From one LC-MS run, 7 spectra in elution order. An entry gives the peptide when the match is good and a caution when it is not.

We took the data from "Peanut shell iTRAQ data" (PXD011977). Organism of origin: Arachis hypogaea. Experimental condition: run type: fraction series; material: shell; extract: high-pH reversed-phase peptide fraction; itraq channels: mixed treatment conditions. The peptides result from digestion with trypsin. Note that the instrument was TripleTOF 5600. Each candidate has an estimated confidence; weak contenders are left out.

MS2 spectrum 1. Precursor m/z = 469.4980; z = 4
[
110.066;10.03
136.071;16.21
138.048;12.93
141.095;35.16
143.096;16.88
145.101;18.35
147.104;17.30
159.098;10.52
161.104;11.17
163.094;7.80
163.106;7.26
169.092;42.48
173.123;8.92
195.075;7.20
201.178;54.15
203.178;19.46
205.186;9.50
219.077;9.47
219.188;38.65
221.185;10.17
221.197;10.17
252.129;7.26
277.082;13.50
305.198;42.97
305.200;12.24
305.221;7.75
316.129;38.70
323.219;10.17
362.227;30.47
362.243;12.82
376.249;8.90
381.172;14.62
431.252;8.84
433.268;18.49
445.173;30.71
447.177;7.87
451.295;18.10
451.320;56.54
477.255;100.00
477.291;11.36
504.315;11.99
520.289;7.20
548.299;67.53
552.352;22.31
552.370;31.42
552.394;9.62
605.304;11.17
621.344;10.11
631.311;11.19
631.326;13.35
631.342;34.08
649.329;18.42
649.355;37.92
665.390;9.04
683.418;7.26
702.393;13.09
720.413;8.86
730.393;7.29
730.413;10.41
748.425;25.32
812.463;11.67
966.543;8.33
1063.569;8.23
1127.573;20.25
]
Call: (itraq8)-GN(deam)ATVPAM(ox)EMTK(itraq8), more likely than not or (itraq8)-GN(deam)ATVP(ox)AMEMTK(itraq8), less likely
The fragments leave the site open.
Measured neutral mass: 1873.963 Da
Annotated peaks (first sequence):
[
110.066;10.03 ?
136.071;16.21 ?
138.048;12.93 ?
141.095;35.16 ?
143.096;16.88 ?
145.101;18.35 ?
147.104;17.30 ?
159.098;10.52 ?
161.104;11.17 ?
163.094;7.80 ?
163.106;7.26 ?
169.092;42.48 ?
173.123;8.92 ?
195.075;7.20 ?
201.178;54.15 ?
203.178;19.46 ?
205.186;9.50 ?
219.077;9.47 ?
219.188;38.65 ?
221.185;10.17 ?
221.197;10.17 ?
252.129;7.26 ?
277.082;13.50 ?
305.198;42.97 ?
305.200;12.24 ?
305.221;7.75 ?
316.129;38.70 ?
323.219;10.17 ?
362.227;30.47 ?
362.243;12.82 b1
376.249;8.90 ?
381.172;14.62 ?
431.252;8.84 ?
433.268;18.49 ?
445.173;30.71 ?
447.177;7.87 ?
451.295;18.10 ?
451.320;56.54 y1
477.255;100.00 b2
477.291;11.36 ?
504.315;11.99 ?
520.289;7.20 ?
548.299;67.53 b3
552.352;22.31 ?
552.370;31.42 y2
552.394;9.62 ?
605.304;11.17 y8-NH3 2+
621.344;10.11 ?
631.311;11.19 ?
631.326;13.35 ?
631.342;34.08 b4-H2O
649.329;18.42 ?
649.355;37.92 b4
665.390;9.04 y3-H2O
683.418;7.26 y3
702.393;13.09 ?
720.413;8.86 ?
730.393;7.29 ?
730.413;10.41 b5-H2O
748.425;25.32 b5
812.463;11.67 y4
966.543;8.33 ?
1063.569;8.23 ?
1127.573;20.25 y7
]

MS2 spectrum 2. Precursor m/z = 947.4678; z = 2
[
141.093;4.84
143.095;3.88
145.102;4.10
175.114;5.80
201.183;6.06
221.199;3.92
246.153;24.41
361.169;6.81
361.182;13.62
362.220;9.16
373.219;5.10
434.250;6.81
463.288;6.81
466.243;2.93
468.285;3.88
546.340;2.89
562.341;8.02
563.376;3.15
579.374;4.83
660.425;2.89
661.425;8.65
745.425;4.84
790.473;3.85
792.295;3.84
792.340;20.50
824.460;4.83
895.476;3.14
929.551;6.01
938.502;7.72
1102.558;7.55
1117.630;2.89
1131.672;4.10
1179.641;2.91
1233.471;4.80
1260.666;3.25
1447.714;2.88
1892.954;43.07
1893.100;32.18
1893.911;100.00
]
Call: (itraq8)-GTVVYYDGQMN(deam)DAR, more likely than not or (itraq8)-GTVVYYDGQMNDAR at M+1, less likely
The extra dalton could be deamidation or an isotope peak.
Measured neutral mass: 1892.921 Da
Annotated peaks (first sequence):
[
141.093;4.84 ?
143.095;3.88 ?
145.102;4.10 ?
175.114;5.80 y1
201.183;6.06 ?
221.199;3.92 ?
246.153;24.41 y2
361.169;6.81 ?
361.182;13.62 y3
362.220;9.16 ?
373.219;5.10 ?
434.250;6.81 ?
463.288;6.81 b2
466.243;2.93 ?
468.285;3.88 ?
546.340;2.89 ?
562.341;8.02 b3
563.376;3.15 ?
579.374;4.83 ?
660.425;2.89 ?
661.425;8.65 b4
745.425;4.84 ?
790.473;3.85 ?
792.295;3.84 ?
792.340;20.50 y7
824.460;4.83 ?
895.476;3.14 ?
929.551;6.01 ?
938.502;7.72 ?
1102.558;7.55 b7
1117.630;2.89 ?
1131.672;4.10 ?
1179.641;2.91 ?
1233.471;4.80 y10
1260.666;3.25 ?
1447.714;2.88 ?
1892.954;43.07 ?
1893.100;32.18 ?
1893.911;100.00 ?
]

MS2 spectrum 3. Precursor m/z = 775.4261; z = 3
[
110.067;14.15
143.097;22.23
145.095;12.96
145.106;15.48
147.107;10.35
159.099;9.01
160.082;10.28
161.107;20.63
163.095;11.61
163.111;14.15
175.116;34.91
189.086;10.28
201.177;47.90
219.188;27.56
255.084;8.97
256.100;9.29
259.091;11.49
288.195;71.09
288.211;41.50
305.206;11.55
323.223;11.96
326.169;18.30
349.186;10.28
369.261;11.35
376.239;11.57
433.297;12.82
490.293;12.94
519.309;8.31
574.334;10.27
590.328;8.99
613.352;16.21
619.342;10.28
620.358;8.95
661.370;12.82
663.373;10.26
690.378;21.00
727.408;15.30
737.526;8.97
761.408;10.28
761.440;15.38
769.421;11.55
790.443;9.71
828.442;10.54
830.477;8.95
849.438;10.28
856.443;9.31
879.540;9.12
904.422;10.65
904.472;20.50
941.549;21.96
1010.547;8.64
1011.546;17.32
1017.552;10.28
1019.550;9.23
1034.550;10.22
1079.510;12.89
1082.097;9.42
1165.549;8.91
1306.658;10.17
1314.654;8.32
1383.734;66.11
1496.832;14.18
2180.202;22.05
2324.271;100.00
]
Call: (itraq8)-K(itraq8)GSEEEDITNPIN(deam)LR, about even or (itraq8)-K(itraq8)GSEEEDITN(deam)PINLR, about even
The fragments leave the site open.
Measured neutral mass: 2323.256 Da
Annotated peaks (first sequence):
[
110.067;14.15 ?
143.097;22.23 ?
145.095;12.96 ?
145.106;15.48 ?
147.107;10.35 ?
159.099;9.01 ?
160.082;10.28 ?
161.107;20.63 ?
163.095;11.61 ?
163.111;14.15 ?
175.116;34.91 y1
189.086;10.28 ?
201.177;47.90 ?
219.188;27.56 ?
255.084;8.97 ?
256.100;9.29 ?
259.091;11.49 ?
288.195;71.09 ?
288.211;41.50 ?
305.206;11.55 ?
323.223;11.96 ?
326.169;18.30 ?
349.186;10.28 ?
369.261;11.35 b1 2+
376.239;11.57 ?
433.297;12.82 ?
490.293;12.94 ?
519.309;8.31 ?
574.334;10.27 ?
590.328;8.99 ?
613.352;16.21 ?
619.342;10.28 ?
620.358;8.95 ?
661.370;12.82 ?
663.373;10.26 ?
690.378;21.00 ?
727.408;15.30 y6
737.526;8.97 b1
761.408;10.28 ?
761.440;15.38 ?
769.421;11.55 precursor-H2O 3+
790.443;9.71 ?
828.442;10.54 y7
830.477;8.95 ?
849.438;10.28 ?
856.443;9.31 b10 2+
879.540;9.12 ?
904.422;10.65 ?
904.472;20.50 ?
941.549;21.96 y8
1010.547;8.64 ?
1011.546;17.32 ?
1017.552;10.28 ?
1019.550;9.23 ?
1034.550;10.22 ?
1079.510;12.89 ?
1082.097;9.42 ?
1165.549;8.91 ?
1306.658;10.17 ?
1314.654;8.32 y11
1383.734;66.11 b7
1496.832;14.18 b8
2180.202;22.05 ?
2324.271;100.00 precursor
]

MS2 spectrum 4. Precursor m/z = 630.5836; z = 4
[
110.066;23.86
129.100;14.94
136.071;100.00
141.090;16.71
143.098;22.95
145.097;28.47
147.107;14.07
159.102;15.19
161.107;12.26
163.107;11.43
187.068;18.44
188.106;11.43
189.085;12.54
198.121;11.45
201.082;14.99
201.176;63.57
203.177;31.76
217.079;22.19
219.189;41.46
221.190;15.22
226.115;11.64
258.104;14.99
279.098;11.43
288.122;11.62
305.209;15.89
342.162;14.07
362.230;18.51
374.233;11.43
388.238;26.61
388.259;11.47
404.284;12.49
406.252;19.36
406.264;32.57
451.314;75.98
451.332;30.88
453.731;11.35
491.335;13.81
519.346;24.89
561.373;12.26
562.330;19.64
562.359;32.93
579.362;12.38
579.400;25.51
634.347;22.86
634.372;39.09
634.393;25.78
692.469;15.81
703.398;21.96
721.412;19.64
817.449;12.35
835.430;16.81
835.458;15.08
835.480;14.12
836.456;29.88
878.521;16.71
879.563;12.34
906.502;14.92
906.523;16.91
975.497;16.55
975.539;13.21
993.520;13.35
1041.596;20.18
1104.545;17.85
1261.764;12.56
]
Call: (itraq8)-TIDSNASEAEGVYN(deam)ALQK(itraq8), highly likely
Source protein: Uncharacterized protein (Ahy_A04g017076, A0A445D9V9); Measured neutral mass: 2518.305 Da
Annotated peaks:
[
110.066;23.86 ?
129.100;14.94 ?
136.071;100.00 ?
141.090;16.71 ?
143.098;22.95 ?
145.097;28.47 ?
147.107;14.07 ?
159.102;15.19 ?
161.107;12.26 ?
163.107;11.43 ?
187.068;18.44 ?
188.106;11.43 ?
189.085;12.54 ?
198.121;11.45 ?
201.082;14.99 ?
201.176;63.57 ?
203.177;31.76 ?
217.079;22.19 ?
219.189;41.46 ?
221.190;15.22 ?
226.115;11.64 ?
258.104;14.99 ?
279.098;11.43 ?
288.122;11.62 int. ASE
305.209;15.89 ?
342.162;14.07 ?
362.230;18.51 ?
374.233;11.43 ?
388.238;26.61 ?
388.259;11.47 ?
404.284;12.49 ?
406.252;19.36 ?
406.264;32.57 b1
451.314;75.98 y1
451.332;30.88 ?
453.731;11.35 ?
491.335;13.81 ?
519.346;24.89 b2
561.373;12.26 y2-H2O
562.330;19.64 y7-NH3 2+
562.359;32.93 y2-NH3
579.362;12.38 ?
579.400;25.51 ?
634.347;22.86 ?
634.372;39.09 b3
634.393;25.78 ?
692.469;15.81 y3
703.398;21.96 b4-H2O
721.412;19.64 b4
817.449;12.35 b5-H2O
835.430;16.81 ?
835.458;15.08 b5
835.480;14.12 ?
836.456;29.88 ?
878.521;16.71 y5
879.563;12.34 ?
906.502;14.92 b6
906.523;16.91 ?
975.497;16.55 b7-H2O
975.539;13.21 ?
993.520;13.35 b7
1041.596;20.18 y6
1104.545;17.85 b8-H2O
1261.764;12.56 ?
]

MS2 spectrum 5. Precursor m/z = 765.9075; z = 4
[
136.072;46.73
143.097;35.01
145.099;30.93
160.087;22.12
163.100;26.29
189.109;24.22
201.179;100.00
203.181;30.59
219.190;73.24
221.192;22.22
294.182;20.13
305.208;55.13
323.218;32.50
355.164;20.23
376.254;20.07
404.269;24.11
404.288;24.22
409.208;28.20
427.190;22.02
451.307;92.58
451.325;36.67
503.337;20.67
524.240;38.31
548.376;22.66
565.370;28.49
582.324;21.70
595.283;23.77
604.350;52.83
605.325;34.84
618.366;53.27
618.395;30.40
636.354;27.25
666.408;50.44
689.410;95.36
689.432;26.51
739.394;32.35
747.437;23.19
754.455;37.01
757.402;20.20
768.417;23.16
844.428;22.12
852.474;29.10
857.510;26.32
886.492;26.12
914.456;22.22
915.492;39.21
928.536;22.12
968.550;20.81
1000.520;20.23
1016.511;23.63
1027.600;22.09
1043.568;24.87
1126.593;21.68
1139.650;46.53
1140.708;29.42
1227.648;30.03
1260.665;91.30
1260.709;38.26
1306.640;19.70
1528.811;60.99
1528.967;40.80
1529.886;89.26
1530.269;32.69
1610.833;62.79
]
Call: (itraq8)-VVDAPAADTTADQQLPPVDDATNK(itraq8), almost certain
Measured neutral mass: 3059.601 Da; Peptide ends: one end was not made by the enzyme
Annotated peaks:
[
136.072;46.73 ?
143.097;35.01 ?
145.099;30.93 ?
160.087;22.12 ?
163.100;26.29 ?
189.109;24.22 ?
201.179;100.00 ?
203.181;30.59 ?
219.190;73.24 ?
221.192;22.22 ?
294.182;20.13 int. PPV
305.208;55.13 ?
323.218;32.50 ?
355.164;20.23 int. DAPA
376.254;20.07 ?
404.269;24.11 ?
404.288;24.22 b1
409.208;28.20 int. PPVD
427.190;22.02 ?
451.307;92.58 ?
451.325;36.67 y1
503.337;20.67 ?
524.240;38.31 int. PPVDD
548.376;22.66 ?
565.370;28.49 y2
582.324;21.70 y8 2+
595.283;23.77 ?
604.350;52.83 ?
605.325;34.84 ?
618.366;53.27 b3
618.395;30.40 ?
636.354;27.25 ?
666.408;50.44 y3
689.410;95.36 b4
689.432;26.51 ?
739.394;32.35 ?
747.437;23.19 ?
754.455;37.01 ?
757.402;20.20 ?
768.417;23.16 ?
844.428;22.12 ?
852.474;29.10 y5
857.510;26.32 b6
886.492;26.12 ?
914.456;22.22 ?
915.492;39.21 ?
928.536;22.12 b7
968.550;20.81 ?
1000.520;20.23 y16-H2O 2+
1016.511;23.63 ?
1027.600;22.09 ?
1043.568;24.87 b8
1126.593;21.68 b9-H2O
1139.650;46.53 ?
1140.708;29.42 ?
1227.648;30.03 b10-H2O
1260.665;91.30 y9
1260.709;38.26 ?
1306.640;19.70 ?
1528.811;60.99 ?
1528.967;40.80 ?
1529.886;89.26 ?
1530.269;32.69 ?
1610.833;62.79 ?
]

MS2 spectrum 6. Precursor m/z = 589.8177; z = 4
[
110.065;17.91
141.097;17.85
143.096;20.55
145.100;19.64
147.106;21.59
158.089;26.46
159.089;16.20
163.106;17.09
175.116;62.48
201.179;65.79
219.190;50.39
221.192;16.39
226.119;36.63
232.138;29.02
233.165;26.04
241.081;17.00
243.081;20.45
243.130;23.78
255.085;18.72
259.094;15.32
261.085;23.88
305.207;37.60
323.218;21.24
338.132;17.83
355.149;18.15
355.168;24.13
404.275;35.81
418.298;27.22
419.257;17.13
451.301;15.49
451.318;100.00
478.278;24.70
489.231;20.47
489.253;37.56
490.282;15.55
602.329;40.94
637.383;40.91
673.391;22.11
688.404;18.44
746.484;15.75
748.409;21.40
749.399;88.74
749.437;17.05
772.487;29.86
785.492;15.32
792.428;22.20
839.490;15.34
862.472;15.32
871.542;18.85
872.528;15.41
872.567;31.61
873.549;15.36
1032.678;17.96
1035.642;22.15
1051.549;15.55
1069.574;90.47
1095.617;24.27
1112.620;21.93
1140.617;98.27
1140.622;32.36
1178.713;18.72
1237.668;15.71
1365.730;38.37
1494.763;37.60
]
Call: (itraq8)-RPFYSNAPQEIFIQQ(deam)GR, more likely than not or (itraq8)-RPFYSNAPQEIFIQ(deam)QGR, less likely
The fragments leave the site open.
Measured neutral mass: 2355.242 Da
Annotated peaks (first sequence):
[
110.065;17.91 ?
141.097;17.85 ?
143.096;20.55 ?
145.100;19.64 ?
147.106;21.59 ?
158.089;26.46 y1-NH3
159.089;16.20 ?
163.106;17.09 ?
175.116;62.48 y1
201.179;65.79 ?
219.190;50.39 ?
221.192;16.39 ?
226.119;36.63 ?
232.138;29.02 y2
233.165;26.04 ?
241.081;17.00 ?
243.081;20.45 ?
243.130;23.78 ?
255.085;18.72 ?
259.094;15.32 ?
261.085;23.88 ?
305.207;37.60 ?
323.218;21.24 ?
338.132;17.83 ?
355.149;18.15 ?
355.168;24.13 ?
404.275;35.81 ?
418.298;27.22 ?
419.257;17.13 ?
451.301;15.49 ?
451.318;100.00 ?
478.278;24.70 b5 2+
489.231;20.47 ?
489.253;37.56 ?
490.282;15.55 ?
602.329;40.94 y5
637.383;40.91 ?
673.391;22.11 ?
688.404;18.44 b3-NH3
746.484;15.75 ?
748.409;21.40 ?
749.399;88.74 y6
749.437;17.05 ?
772.487;29.86 ?
785.492;15.32 ?
792.428;22.20 ?
839.490;15.34 ?
862.472;15.32 y7
871.542;18.85 ?
872.528;15.41 ?
872.567;31.61 ?
873.549;15.36 ?
1032.678;17.96 ?
1035.642;22.15 ?
1051.549;15.55 b6-H2O
1069.574;90.47 b6
1095.617;24.27 ?
1112.620;21.93 a7
1140.617;98.27 b7
1140.622;32.36 ?
1178.713;18.72 ?
1237.668;15.71 b8
1365.730;38.37 b9
1494.763;37.60 b10
]

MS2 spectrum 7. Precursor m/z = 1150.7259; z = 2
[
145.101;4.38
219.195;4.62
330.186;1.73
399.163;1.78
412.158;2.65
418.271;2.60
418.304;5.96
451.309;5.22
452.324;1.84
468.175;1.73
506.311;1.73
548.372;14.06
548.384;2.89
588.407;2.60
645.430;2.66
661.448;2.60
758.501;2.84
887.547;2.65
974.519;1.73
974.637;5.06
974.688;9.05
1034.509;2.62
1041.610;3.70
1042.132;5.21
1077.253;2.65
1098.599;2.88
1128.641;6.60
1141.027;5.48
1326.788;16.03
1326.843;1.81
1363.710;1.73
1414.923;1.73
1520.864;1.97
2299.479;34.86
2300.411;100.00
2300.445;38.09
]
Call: (itraq8)-IVQIEARPNTLVLPK(itraq8) at M+1, more likely than not or (itraq8)-IVQIEARPN(deam)TLVLPK(itraq8), less likely
The extra dalton could be deamidation or an isotope peak.
Measured neutral mass: 2299.437 Da (M+1 peak)
Annotated peaks (first sequence):
[
145.101;4.38 ?
219.195;4.62 ?
330.186;1.73 ?
399.163;1.78 ?
412.158;2.65 ?
418.271;2.60 ?
418.304;5.96 b1
451.309;5.22 ?
452.324;1.84 ?
468.175;1.73 ?
506.311;1.73 ?
548.372;14.06 y2
548.384;2.89 ?
588.407;2.60 ?
645.430;2.66 b3
661.448;2.60 y3
758.501;2.84 b4
887.547;2.65 b5
974.519;1.73 ?
974.637;5.06 y6
974.688;9.05 ?
1034.509;2.62 ?
1041.610;3.70 ?
1042.132;5.21 ?
1077.253;2.65 ?
1098.599;2.88 ?
1128.641;6.60 ?
1141.027;5.48 ?
1326.788;16.03 ?
1326.843;1.81 ?
1363.710;1.73 ?
1414.923;1.73 ?
1520.864;1.97 ?
2299.479;34.86 ?
2300.411;100.00 ?
2300.445;38.09 ?
]